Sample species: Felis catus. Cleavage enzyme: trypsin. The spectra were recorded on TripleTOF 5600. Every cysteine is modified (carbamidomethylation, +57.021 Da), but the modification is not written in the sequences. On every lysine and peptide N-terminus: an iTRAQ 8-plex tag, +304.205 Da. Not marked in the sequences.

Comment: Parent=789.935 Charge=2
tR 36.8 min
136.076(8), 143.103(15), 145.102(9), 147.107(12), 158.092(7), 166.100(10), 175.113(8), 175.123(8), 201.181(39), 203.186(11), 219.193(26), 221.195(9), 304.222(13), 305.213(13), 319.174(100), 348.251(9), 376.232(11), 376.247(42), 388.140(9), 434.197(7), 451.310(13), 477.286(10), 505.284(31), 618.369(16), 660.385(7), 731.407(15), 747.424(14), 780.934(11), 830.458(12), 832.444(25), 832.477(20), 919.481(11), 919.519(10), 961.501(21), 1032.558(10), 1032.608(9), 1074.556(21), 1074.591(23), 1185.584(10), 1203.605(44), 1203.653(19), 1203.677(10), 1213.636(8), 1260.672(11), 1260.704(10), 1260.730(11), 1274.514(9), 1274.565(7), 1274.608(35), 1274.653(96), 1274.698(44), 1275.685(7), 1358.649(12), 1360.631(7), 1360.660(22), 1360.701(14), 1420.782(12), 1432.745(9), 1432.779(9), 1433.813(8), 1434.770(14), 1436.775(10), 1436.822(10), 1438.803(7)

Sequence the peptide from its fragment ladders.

At charge 2+, a precursor m/z of 789.935 gives a neutral mass of 1577.855 Da.

y ladder (C-terminus first), start = water + proton (19.018):
y ion 319.174: +300.156 = a gap, left open
y ion 434.197: +115.023 = D
y ion 731.407: +297.210 = a gap, left open
y ion 832.444: +101.037 = T
y ion 961.501: +129.057 = E
y ion 1074.591: +113.090 = L/I
From the end of the y ladder to the whole peptide (MH+): 504.27 = a gap that could be A + E, after taking off the terminal +304.21

We read the b series from the N-terminus, starting from a proton (1.007):
b1 376.247: +375.240 = A with the terminal +304.21
b2 505.284: +129.037 = E
b3 618.369: +113.085 = L/I
b4 747.424: +129.055 = E
b6 919.519: +172.095 = a gap that could be A + T
b7 1032.608: +113.089 = L/I
b9 1260.704: +228.096 = a gap that could be D + L/I, or E + V, or M + P, or N + N
From the final b ion to the whole peptide (MH+ minus water): 300.15 = a gap, left open

Between the cleavages of b 919.519 and y 731.407, by the precursor mass: 71.06 = A
Between the cleavages of b 1032.608 and y 434.197, by the precursor mass: 113.06 = L/I

What the steps support is AELETALLD[gap 300.156]; they leave the rest open. L stands for leucine or isoleucine, which have the same mass.

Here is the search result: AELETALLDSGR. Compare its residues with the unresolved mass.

300.156: SGR, 300.155 by calculation
Its calculated mass is 1577.857 Da, and the precursor gives 1577.855.

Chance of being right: 0.99
Fragment ions:
ion	m/z
y1-NH3	158.092
whole tag	305.213
y3	319.174
a1	348.251
b1	376.247
y4	434.197
b2	505.284
b3	618.369
y7	731.407
b4	747.424
precursor-H2O^2	780.934
b5-H2O	830.458
y8	832.444
b6	919.519
y9	961.501
b7	1032.608
y10	1074.591
y11	1203.605
b9	1260.704